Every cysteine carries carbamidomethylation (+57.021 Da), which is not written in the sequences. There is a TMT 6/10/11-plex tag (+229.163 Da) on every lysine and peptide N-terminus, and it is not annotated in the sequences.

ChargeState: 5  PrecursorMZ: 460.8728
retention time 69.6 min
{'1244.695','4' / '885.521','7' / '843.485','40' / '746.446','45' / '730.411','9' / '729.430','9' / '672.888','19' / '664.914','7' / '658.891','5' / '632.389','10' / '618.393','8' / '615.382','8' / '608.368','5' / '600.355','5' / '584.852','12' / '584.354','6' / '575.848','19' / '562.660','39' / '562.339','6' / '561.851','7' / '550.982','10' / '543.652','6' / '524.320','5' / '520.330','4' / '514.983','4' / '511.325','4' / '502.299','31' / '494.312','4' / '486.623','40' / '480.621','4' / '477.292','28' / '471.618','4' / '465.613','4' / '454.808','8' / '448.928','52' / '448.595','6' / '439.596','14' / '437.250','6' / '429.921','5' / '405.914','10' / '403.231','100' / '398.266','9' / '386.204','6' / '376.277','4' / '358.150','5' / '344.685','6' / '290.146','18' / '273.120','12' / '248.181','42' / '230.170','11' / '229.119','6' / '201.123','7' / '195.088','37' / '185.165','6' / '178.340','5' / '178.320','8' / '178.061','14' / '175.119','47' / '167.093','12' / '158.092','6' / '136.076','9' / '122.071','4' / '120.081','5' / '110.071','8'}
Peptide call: GHYTIGKEIIDLVLDR
Chance of being right: 0.99
Competing matches: none close
Mods: only the fixed ones; Elemental formula: C99[13C]8H176N24[15N]2O29; Error: -1.3 ppm; Cleavages seen: 10 of 15; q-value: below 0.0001; Residues whose order the peaks leave open: G1-T4, I5-K7
Marked peaks: 403.23 y3; 448.93 b8 3+; 175.12 y1; 486.62 b9 3+; 562.66 b11 3+; 502.30 y4; 672.89 b8 2+; 290.15 y2; 273.12 y2-NH3; 230.17 cleaved tag; 405.91 b7 3+; 136.08 immonium Y; 730.41 y6; 729.43 b9 2+; 110.07 immonium H; 615.38 y5; 201.12 int(ID-CO); 344.69 b4 2+; 229.12 int(ID); 158.09 y1-NH3; 386.20 y3-NH3; 524.32 b10 3+; 608.37 b7 2+; 600.36 b12 3+

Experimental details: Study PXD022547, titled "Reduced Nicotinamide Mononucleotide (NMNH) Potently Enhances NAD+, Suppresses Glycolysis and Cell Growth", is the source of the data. The sample material stems from Homo sapiens. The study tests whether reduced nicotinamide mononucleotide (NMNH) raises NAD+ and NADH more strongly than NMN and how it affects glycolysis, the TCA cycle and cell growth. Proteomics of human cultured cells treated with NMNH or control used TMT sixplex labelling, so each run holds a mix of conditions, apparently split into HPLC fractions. Sample details: material: cultured cells. Digestion: trypsin. Fragmentation by HCD; spectra measured on Orbitrap Fusion Lumos.